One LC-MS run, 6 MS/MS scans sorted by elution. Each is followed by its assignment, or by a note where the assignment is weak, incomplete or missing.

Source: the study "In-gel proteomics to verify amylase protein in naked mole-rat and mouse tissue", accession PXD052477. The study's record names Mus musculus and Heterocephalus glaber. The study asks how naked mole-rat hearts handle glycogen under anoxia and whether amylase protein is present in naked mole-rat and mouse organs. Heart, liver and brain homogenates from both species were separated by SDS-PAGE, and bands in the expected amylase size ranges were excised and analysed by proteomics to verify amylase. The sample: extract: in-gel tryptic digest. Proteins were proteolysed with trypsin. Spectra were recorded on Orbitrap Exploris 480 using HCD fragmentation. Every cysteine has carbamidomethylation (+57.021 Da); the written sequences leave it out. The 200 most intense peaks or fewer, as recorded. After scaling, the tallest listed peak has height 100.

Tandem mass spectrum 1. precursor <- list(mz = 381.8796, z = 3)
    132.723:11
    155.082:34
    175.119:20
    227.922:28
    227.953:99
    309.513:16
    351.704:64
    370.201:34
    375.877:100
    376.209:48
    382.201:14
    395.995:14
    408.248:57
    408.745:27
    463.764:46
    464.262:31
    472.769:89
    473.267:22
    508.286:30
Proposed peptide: QAEIENKRR
Posterior probability: 0.95
Peaks accounted for: 175.119 = y1, 351.704 = y5^2, 408.248 = y6^2, 472.769 = y7^2, 508.286 = y8^2, 463.764 = y7-H2O^2, 375.877 = prec-H2O^3, 376.209 = prec-H2O^3 M+1, 464.262 = y7-H2O^2 M+1, 473.267 = y7^2 M+1

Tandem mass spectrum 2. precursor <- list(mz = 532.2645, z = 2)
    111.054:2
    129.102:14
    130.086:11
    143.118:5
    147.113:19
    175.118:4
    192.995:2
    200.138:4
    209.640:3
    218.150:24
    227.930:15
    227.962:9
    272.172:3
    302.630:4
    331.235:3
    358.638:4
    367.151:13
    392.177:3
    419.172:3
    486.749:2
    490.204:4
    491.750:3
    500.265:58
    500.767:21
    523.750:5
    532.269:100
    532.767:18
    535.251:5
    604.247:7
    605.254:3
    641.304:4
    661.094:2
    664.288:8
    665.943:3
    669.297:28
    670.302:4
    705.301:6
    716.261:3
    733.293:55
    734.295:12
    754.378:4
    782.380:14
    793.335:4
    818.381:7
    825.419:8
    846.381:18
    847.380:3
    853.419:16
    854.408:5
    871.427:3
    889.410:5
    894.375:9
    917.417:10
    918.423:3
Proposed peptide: RDM(+15.99)ANEIAK
Posterior probability: 0.95
Peaks accounted for: 147.113 = y1, 218.150 = y2, 331.235 = y3, 419.172 = b3, 490.204 = b4, 604.247 = b5, 302.630 = b5^2, 733.293 = b6, 367.151 = b6^2, 846.381 = b7, 917.417 = b8, 129.102 = y1-H2O, 130.086 = y1-NH3, 200.138 = y2-H2O, 889.410 = y8-H2O, 669.297 = b6-CH4SO, 716.261 = b6-NH3, 358.638 = b6-NH3^2, 782.380 = b7-CH4SO, 853.419 = b8-CH4SO, 705.301 = a6, 818.381 = a7, 500.265 = prec-CH4SO^2, 523.750 = prec-NH3^2, 532.269 = prec^2, 500.767 = prec-CH4SO^2 M+1, 532.767 = prec^2 M+1, 605.254 = b5 M+1, 670.302 = b6-CH4SO M+1, 734.295 = b6 M+1, 847.380 = b7 M+1, 918.423 = b8 M+1

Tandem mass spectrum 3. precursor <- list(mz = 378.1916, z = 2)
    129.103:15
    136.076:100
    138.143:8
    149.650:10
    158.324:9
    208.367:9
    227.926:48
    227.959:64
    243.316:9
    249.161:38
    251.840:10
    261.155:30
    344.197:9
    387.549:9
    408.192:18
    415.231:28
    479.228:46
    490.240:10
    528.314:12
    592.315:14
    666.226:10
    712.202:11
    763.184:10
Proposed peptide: unassigned

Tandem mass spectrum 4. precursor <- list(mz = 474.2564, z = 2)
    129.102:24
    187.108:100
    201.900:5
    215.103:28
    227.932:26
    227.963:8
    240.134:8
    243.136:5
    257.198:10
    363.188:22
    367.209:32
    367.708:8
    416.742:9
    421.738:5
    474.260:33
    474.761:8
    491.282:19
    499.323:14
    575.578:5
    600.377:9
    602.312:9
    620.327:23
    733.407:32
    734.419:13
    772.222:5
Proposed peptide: DVLEKKTD
Posterior probability: 0.95
Peaks accounted for: 363.188 = y3, 491.282 = y4, 620.327 = y5, 733.407 = y6, 367.209 = y6^2, 416.742 = y7^2, 215.103 = b2, 602.312 = y5-H2O, 187.108 = a2, 474.260 = prec^2, 243.136 = LE internal, 257.198 = KK internal, 499.323 = LEKK internal, 367.708 = y6^2 M+1, 474.761 = prec^2 M+1

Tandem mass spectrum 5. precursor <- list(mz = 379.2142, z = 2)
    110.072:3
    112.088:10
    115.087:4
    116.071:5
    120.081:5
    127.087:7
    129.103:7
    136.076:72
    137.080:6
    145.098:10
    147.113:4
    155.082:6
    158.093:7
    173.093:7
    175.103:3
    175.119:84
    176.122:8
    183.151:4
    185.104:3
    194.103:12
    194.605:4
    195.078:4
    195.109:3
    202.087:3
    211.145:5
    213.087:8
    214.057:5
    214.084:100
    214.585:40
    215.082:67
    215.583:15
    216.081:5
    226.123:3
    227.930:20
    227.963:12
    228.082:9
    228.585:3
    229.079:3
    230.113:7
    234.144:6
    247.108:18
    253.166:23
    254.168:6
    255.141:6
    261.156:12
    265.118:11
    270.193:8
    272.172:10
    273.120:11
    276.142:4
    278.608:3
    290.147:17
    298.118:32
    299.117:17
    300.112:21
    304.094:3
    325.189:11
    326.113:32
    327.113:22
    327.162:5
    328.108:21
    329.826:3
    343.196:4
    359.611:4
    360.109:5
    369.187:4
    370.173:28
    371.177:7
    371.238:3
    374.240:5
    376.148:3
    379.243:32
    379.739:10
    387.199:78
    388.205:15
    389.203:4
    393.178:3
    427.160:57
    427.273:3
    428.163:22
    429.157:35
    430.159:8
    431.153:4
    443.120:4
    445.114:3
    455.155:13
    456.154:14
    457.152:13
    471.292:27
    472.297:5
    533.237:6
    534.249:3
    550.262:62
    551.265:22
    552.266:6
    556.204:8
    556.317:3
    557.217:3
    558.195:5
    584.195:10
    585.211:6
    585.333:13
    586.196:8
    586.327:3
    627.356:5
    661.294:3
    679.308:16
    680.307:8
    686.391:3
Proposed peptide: ATNPLNK
Posterior probability: 0.90
Peaks accounted for: 147.113 = y1, 261.156 = y2, 374.240 = y3, 471.292 = y4, 585.333 = y5, 686.391 = y6, 173.093 = b2, 129.103 = y1-H2O, 155.082 = b2-H2O, 145.098 = a2, 472.297 = y4 M+1

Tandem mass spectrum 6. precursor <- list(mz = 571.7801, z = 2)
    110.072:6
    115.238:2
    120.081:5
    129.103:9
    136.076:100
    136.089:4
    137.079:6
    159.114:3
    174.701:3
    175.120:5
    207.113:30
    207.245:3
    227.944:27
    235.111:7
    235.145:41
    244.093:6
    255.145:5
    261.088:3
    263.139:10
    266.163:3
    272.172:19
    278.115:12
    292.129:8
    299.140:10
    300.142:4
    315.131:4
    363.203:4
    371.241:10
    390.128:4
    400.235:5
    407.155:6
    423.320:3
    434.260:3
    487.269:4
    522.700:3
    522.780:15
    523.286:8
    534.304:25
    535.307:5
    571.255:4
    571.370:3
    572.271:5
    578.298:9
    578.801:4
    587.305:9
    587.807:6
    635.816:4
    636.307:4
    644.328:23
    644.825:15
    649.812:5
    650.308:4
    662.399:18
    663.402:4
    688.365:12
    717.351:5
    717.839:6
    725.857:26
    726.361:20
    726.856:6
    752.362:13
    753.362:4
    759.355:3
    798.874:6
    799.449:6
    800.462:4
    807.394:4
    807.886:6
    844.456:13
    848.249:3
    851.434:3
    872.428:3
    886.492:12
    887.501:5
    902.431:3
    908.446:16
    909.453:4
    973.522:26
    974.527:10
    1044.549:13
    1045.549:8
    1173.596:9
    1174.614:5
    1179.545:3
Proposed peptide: SFGVGM(+15.99)NLSSK
Posterior probability: 0.60
Peaks accounted for: 434.260 = y4, 752.362 = y7, 851.434 = y8, 908.446 = y9, 235.111 = b2, 292.129 = b3, 129.103 = y1-H2O, 688.365 = y7-CH4SO, 844.456 = y9-CH4SO, 207.113 = a2, 120.081 = imm F, 753.362 = y7 M+1, 909.453 = y9 M+1